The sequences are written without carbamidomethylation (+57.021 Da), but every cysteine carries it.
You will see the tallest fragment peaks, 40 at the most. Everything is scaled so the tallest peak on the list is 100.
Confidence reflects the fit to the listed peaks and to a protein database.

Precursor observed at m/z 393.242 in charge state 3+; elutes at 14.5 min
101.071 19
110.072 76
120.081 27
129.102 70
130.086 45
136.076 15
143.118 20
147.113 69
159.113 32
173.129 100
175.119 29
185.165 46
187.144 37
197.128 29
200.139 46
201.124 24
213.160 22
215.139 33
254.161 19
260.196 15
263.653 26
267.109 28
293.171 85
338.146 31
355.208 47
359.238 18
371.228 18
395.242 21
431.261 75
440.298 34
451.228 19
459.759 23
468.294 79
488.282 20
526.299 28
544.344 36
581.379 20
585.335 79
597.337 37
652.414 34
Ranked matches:
1. RPTILAHEIK [0.99]
Formula: C53H92N16O14; Matched intensity: 46%; Backbone bonds with an ion: 8 of 9; Measured neutral mass: 1176.704 Da; Stretches of unproven order: R1-P2
Labelled peaks: 110.072 (imm(H)) | 129.102 (y1-H2O) | 130.086 (y1-NH3) | 147.113 (y1) | 254.161 (b2) | 260.196 (y2) | 263.653 (y4^2+) | 338.146 (internal AHE) | 355.208 (b3) | 371.228 (y3-H2O) | 395.242 (b7^2+) | 440.298 (a4) | 451.228 (internal LAHE) | 459.759 (b8^2+) | 468.294 (b4) | 526.299 (y4) | 581.379 (b5) | 597.337 (y5) | 652.414 (b6)

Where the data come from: Sample: Arabidopsis thaliana. Conditions of this sample: material: anthers; time: flower stage 12-15; genotype: wild type; extract: anti-FLAG immunoprecipitation. The protease here was trypsin. Setup: LTQ, HCD.